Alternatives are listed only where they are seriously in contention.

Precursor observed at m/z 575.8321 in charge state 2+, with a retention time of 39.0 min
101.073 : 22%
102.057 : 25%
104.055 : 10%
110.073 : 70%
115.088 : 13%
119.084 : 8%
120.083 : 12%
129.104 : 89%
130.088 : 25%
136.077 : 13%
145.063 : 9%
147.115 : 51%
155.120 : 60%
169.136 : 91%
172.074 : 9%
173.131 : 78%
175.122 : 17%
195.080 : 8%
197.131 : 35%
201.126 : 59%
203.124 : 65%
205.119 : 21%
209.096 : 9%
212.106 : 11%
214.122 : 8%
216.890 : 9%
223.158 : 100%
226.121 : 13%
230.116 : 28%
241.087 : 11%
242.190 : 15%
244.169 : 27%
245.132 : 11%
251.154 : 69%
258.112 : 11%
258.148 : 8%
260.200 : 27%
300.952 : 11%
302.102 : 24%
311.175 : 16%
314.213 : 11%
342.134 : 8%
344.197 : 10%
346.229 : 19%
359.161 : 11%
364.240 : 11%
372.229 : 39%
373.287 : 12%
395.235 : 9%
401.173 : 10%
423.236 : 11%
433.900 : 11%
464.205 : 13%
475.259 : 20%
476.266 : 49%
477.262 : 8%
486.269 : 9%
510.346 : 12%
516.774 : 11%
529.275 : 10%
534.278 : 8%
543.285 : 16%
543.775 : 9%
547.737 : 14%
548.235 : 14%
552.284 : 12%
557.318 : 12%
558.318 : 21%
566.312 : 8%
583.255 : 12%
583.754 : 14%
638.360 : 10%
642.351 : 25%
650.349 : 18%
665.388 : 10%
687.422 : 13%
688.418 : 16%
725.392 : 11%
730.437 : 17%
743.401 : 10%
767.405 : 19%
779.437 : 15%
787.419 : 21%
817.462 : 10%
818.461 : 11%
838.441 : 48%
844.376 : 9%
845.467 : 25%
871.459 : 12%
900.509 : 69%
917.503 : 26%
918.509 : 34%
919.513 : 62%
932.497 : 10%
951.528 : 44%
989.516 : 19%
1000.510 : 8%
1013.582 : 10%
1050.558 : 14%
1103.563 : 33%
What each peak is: 147.115 y1; 372.229 y3; 486.269 y4; 787.419 y7; 900.509 y8; 1013.582 y9; 251.154 b2; 364.240 b3; 665.388 b6; 779.437 b7; 129.104 y1-H2O; 130.088 y1-NH3; 258.148 y2-NH3; 346.229 b3-H2O; 223.158 a2; 101.073 imm Q; 104.055 imm M; 110.073 imm H
Suggested sequence: HIIGLMNPQK 99%
Modifications: none | Precursor mass error: +14.6 ppm | Explained intensity: 29% | Bond coverage: 6 of 9 | Species: Carnobacterium maltaromaticum | Neutral mass: 1149.650 Da | Residues the ladder does not order: G4-M6, P8-Q9

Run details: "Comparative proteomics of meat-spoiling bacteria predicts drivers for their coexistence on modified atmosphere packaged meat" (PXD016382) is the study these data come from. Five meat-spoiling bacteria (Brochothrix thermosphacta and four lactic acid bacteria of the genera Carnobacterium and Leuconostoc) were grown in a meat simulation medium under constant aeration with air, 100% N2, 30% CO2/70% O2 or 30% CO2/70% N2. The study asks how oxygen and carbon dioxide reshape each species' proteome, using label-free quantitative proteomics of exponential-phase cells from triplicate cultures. Protein cleavage by trypsin. Acquired on Q Exactive HF-X with HCD.